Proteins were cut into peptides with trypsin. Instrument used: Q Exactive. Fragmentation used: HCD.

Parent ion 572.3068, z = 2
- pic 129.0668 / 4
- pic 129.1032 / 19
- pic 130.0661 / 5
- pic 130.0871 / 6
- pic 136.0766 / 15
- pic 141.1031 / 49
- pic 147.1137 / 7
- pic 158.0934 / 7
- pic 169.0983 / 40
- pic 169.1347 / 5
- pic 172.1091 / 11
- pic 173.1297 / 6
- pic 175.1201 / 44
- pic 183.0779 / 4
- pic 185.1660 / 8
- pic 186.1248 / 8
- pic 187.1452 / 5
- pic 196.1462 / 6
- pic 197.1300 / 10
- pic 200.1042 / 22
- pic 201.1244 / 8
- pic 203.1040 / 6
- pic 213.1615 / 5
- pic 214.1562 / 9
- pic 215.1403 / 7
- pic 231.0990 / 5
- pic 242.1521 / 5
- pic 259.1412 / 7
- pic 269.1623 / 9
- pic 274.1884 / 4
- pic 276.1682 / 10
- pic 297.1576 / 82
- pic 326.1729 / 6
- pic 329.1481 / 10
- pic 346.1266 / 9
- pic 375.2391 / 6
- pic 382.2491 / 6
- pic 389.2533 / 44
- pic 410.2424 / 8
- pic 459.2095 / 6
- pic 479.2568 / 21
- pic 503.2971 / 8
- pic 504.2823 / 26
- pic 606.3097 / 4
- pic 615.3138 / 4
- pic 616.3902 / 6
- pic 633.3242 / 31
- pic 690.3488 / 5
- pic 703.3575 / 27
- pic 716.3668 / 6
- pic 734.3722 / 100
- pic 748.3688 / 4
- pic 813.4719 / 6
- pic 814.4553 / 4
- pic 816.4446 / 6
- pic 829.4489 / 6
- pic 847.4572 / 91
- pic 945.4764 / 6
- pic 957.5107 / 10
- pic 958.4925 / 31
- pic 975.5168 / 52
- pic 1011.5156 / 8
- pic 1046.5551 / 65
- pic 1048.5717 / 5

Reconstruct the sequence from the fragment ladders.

The precursor is at m/z 572.3068, its charge is 2+, and its neutral mass is 1142.599 Da.

y series (read from the C-terminus; start 19.018, water plus a proton):
y1 175.1201: +156.1023 = R
y2 276.1682: +101.0481 = T
y3 389.2533: +113.0851 = L/I
y4 504.2823: +115.0290 = D
y5 633.3242: +129.0419 = E
y6 734.3722: +101.0480 = T
y7 847.4572: +113.0850 = L/I
y8 975.5168: +128.0596 = Q
y9 1046.5551: +71.0383 = A
How far from the last y ion to MH+? 97.05 = P

b series | from N-terminus | start H+ (1.007):
b2 169.0983: +168.0910 = a mass that would fit A + P
b3 297.1576: +128.0593 = Q
b4 410.2424: +113.0848 = L/I

The matched sequence, PAQLTEDITR, has a theoretical mass of 1142.593 Da. The mass differences alone cannot distinguish L from I.

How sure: very strong, 99%
Annotated peaks:
- 141.1031: a_2
- 158.0934: y_1-17
- 169.0983: b_2
- 172.1091: AQ-28 internal
- 175.1201: y_1
- 187.1452: LT-28 internal
- 197.1300: LT-18 internal
- 200.1042: AQ internal
- 203.1040: TE-28 internal
- 214.1562: QL-28 internal
- 215.1403: LT internal
- 231.0990: TE internal
- 242.1521: QL internal
- 259.1412: y_2-17
- 269.1623: a_3
- 276.1682: y_2
- 297.1576: b_3
- 346.1266: TED internal
- 382.2491: a_4
- 389.2533: y_3
- 410.2424: b_4
- 459.2095: LTED internal
- 479.2568: y_8-18(2+)
- 504.2823: y_4
- 615.3138: y_5-18
- 633.3242: y_5
- 716.3668: y_6-18
- 734.3722: y_6
- 829.4489: y_7-18
- 847.4572: y_7
- 957.5107: y_8-18
- 958.4925: y_8-17
- 975.5168: y_8
- 1046.5551: y_9